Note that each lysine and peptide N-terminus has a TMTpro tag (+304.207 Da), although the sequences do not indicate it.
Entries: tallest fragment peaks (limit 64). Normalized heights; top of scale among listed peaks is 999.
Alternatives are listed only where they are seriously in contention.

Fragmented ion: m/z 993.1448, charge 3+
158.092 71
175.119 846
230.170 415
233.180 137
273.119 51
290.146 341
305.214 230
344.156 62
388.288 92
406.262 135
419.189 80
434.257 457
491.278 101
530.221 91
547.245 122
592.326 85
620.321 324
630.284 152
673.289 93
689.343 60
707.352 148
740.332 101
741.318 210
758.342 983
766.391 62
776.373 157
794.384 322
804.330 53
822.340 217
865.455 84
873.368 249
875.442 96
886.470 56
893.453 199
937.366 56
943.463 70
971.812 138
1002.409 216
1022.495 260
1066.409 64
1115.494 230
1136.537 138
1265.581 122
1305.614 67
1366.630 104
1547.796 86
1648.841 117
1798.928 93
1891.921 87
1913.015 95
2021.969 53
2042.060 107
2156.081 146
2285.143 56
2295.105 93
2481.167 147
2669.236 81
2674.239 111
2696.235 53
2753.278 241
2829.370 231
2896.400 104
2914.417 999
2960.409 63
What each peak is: 175.119 (y1 +R), 290.146 (y2 +D), 419.189 (y3 +E), 547.245 (y4 +Q), 822.340 (y6 +QM[Oxidation]), 937.366 (y7 +D), 1066.409 (y8 +E), 434.257 (b1 +E), 491.278 (b2 +G), 620.321 (b3 +E), 707.352 (b4 +S), 794.384 (b5 +S), 893.453 (b6 +V), 1022.495 (b7 +E), 1136.537 (b8 +N), 1265.581 (b9 +E), 1366.630 (b10 +T), 1798.928 (b11 +K), 2156.081 (b14 +LED), 158.092 (y1-NH3), 273.119 (y2-NH3), 530.221 (y4-NH3), 630.284 (y5-CH4SO), 758.342 (y6-CH4SO), 804.330 (y6-H2O), 873.368 (y7-CH4SO), 1002.409 (y8-CH4SO), 1115.494 (y9-CH4SO), 1547.796 (y10-CH4SO), 1648.841 (y11-CH4SO), 1891.921 (y13-CH4SO), 689.343 (b4-H2O), 776.373 (b5-H2O), 875.442 (b6-H2O), 406.262 (a1), 592.326 (a3), 766.391 (a5), 865.455 (a6), 971.812 (precursor-CH4SO^3+), 305.214 (intact tag)
Ranking: {"EGESSVENETKLEDQM[Oxidation]QEDR": 0.99}
Mods: oxidation on M16 | Chemical formula: C108[13C]14H199N29[15N]4O50S | Theoretical neutral mass: 2976.4115 Da | Explained intensity: 67% | Backbone bonds with an ion: 18 of 19 | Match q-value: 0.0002 | From protein: Caveolae-associated protein 2 (Cavin2, Q63918) | Residues: 304-323 | Neutral mass: 2976.413 Da | Order not fixed by the main ion series: Q15-M16

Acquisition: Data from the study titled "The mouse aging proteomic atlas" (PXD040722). The sample was sourced from Mus musculus. Recorded for this sample: strain: C57BL/6J; genotype: wild type; mixed in run: ages 6, 15, 24 and 30 months. The protein sample was treated with trypsin for digestion. Instrument: Orbitrap Fusion Lumos.